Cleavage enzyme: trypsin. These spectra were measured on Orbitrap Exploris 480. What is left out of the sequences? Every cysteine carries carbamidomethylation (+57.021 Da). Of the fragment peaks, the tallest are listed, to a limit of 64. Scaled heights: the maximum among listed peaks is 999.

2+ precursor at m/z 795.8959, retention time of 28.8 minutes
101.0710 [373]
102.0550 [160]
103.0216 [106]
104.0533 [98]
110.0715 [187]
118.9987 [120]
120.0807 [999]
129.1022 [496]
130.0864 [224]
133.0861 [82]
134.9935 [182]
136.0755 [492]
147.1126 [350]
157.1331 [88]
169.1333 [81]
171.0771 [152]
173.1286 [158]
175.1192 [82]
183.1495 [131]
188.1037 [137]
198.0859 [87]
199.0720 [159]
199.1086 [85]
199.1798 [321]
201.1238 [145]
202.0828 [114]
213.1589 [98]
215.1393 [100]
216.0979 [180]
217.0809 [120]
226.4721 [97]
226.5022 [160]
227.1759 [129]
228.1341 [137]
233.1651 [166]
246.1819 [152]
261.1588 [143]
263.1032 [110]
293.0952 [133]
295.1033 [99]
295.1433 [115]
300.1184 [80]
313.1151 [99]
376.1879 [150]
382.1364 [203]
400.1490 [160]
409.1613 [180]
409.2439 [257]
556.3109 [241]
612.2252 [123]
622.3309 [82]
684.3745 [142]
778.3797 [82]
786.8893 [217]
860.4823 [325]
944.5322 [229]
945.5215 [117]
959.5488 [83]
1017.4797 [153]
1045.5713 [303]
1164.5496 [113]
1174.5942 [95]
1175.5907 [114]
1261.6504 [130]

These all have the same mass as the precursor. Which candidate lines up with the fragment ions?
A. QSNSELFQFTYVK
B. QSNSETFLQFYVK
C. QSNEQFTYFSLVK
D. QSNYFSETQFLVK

Answer: B

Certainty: 0.99
Ion assignments:
147.11,y1
246.18,y2
409.24,y3
556.31,y4
684.37,y5
944.53,y7
1045.57,y8
1174.59,y9
1261.65,y10
216.10,b2
129.10,y1-H2O
130.09,y1-NH3
622.33,y10-H2O++
198.09,b2-H2O
199.07,b2-NH3
313.12,b3-NH3
400.15,b4-NH3
1017.48,b9-H2O
1164.55,b10-H2O
101.07,a1
188.10,a2
786.89,precursor-H2O++
202.08,int SN
217.08,int SE
233.17,int FL-CO
261.16,int FL
102.06,imm E
120.08,imm F
136.08,imm Y
1175.59,y9 13C